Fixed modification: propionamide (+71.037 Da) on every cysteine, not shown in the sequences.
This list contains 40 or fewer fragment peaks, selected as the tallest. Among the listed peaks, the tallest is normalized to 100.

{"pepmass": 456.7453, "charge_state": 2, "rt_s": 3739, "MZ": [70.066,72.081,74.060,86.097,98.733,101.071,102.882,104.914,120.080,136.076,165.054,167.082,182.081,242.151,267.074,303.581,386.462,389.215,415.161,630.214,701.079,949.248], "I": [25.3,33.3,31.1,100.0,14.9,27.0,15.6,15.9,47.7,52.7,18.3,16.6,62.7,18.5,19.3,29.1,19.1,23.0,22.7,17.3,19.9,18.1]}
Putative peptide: QLFLQTY
Certainty: 80%
Also possible: none in contention
Neutral mass: 911.476 Da
Ions assigned: 182.081 y1, 242.151 b2, 389.215 b3, 101.071 a1, 74.060 Imm-T, 86.097 Imm-L/I, 120.080 Imm-F, 136.076 Imm-Y

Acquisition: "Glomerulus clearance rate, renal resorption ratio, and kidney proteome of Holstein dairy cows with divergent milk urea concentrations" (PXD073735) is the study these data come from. Sample source (organism): Bos taurus. Sample details: strain: German Holstein; material: kidney cortex and medulla; medium: total mixed ration, 15% crude protein. Peptides were generated by digestion with trypsin. Instrument = Q Exactive HF.